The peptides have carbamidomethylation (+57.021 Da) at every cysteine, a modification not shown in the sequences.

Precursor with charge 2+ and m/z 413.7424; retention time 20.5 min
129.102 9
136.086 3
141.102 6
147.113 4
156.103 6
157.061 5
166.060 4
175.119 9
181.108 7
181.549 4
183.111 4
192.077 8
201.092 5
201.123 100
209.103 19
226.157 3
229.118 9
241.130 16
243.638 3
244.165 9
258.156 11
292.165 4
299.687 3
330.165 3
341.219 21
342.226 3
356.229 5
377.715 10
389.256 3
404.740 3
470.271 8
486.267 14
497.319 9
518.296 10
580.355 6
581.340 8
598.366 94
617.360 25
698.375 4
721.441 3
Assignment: DITRPPK (0.99)
Modified residues: none | Calculated monoisotopic mass: 825.4709 Da | Precursor error: -0.7 ppm | Bonds covered: 6 of 6 | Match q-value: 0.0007 | Species: Homo sapiens | Precursor neutral mass: 825.470 Da
Fragment annotation: 201.123 (a(2)) | 598.366 (y(5)) | 341.219 (y(3)) | 486.267 (b(4)) | 258.156 (internal-TR) | 129.102 (y(1)-H2O) | 497.319 (y(4)) | 229.118 (b(2)) | 244.165 (y(2)) | 581.340 (y(5)-NH3) | 580.355 (y(5)-H2O) | 356.229 (y(6)++) | 147.113 (y(1)) | 292.165 (b(5)++) | 404.740 (p-H2O++) | 299.687 (y(5)++) | 243.638 (b(4)++) | 226.157 (y(2)-H2O) | 330.165 (b(3))

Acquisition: The sample was sourced from Homo sapiens. Enzyme used for proteolysis: trypsin. How were the spectra acquired? On Orbitrap Eclipse, using HCD.